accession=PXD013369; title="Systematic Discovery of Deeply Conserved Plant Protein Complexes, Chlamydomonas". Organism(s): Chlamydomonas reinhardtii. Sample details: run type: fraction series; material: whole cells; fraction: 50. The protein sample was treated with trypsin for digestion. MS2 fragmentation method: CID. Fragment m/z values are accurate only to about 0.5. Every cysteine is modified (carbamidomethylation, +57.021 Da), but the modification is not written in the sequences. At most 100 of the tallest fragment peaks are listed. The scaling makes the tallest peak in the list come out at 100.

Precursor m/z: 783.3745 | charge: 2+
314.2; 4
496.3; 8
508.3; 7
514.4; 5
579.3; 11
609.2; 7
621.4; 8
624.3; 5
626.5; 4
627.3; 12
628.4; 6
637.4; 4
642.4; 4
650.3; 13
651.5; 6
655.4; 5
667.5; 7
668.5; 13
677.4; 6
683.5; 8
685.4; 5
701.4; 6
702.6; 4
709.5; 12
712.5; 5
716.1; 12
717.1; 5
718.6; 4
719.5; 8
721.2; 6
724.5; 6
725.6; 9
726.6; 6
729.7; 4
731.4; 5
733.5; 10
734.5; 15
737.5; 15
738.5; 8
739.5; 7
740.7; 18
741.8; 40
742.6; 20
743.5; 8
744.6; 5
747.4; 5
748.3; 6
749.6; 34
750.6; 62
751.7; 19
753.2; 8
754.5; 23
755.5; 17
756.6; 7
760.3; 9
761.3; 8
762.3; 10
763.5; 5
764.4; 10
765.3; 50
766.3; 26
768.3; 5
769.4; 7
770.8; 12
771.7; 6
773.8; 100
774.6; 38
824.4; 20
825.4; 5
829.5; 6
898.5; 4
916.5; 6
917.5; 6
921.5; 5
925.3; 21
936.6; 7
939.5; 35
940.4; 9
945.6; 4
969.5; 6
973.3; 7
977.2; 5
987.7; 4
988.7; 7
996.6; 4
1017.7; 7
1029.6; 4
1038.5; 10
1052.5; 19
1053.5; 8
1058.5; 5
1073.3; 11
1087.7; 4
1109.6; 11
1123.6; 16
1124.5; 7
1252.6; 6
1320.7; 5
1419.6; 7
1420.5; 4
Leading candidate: EALEALDSSAAM(+15.99)DVK
P(correct): 0.99
Mods: oxidation on M12 | Chemical formula: C64H108N16O27S | Explained intensity: 24%
Assigned peaks: 314.2 [b3], 496.3 [b5-H2O], 508.3 [y4], 514.4 [b5], 579.3 [y5], 627.3 [b6], 628.4 [b6 13C], 650.3 [y6], 651.5 [y6 13C], 683.5 [y13(2+)], 737.5 [y7], 738.5 [y7 13C], 824.4 [y8], 825.4 [y8 13C], 829.5 [b8], 898.5 [b9-H2O], 916.5 [b9], 921.5 [y9-H2O], 939.5 [y9], 940.4 [y9 13C], 969.5 [b10-H2O], 1052.5 [y10], 1053.5 [y10 13C], 1058.5 [b11], 1123.6 [y11], 1124.5 [y11 13C], 1252.6 [y12], 1320.7 [b13], 1419.6 [b14], 1420.5 [b14 13C]